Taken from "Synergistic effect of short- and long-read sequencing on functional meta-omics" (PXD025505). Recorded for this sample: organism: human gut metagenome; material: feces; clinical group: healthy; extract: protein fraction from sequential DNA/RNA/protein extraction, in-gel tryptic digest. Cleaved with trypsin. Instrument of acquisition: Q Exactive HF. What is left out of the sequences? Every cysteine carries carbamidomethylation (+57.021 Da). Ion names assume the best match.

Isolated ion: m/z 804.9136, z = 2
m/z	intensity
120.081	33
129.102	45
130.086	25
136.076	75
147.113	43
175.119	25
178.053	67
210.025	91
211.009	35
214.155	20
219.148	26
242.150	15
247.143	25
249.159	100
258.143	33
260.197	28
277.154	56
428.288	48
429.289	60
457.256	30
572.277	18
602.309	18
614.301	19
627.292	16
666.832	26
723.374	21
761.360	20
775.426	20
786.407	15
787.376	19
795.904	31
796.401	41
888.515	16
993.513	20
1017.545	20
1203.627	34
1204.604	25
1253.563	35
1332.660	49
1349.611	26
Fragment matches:
- 147.113: y1 +K
- 260.197: y2 +L
- 775.426: y6
- 888.515: y7 +I
- 1017.545: y8 +E
- 1203.627: y10 +GE
- 602.309: y10(2+)
- 1332.660: y11 +E
- 666.832: y11(2+)
- 723.374: y12(2+) +L
- 277.154: b2 +YL
- 1349.611: b11
- 129.102: y1-H2O
- 130.086: y1-NH3
- 249.159: a2
- 795.904: prec-H2O(2+)
- 796.401: prec-NH3(2+)
- 136.076: immonium Y
Top candidate: YLEGEEITREELK
P(correct): 99%
Formula: C70H113N17O26 | Monoisotopic mass: 1607.8043 Da | Explained intensity: 49% | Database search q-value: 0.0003 | Measured neutral mass: 1607.813 Da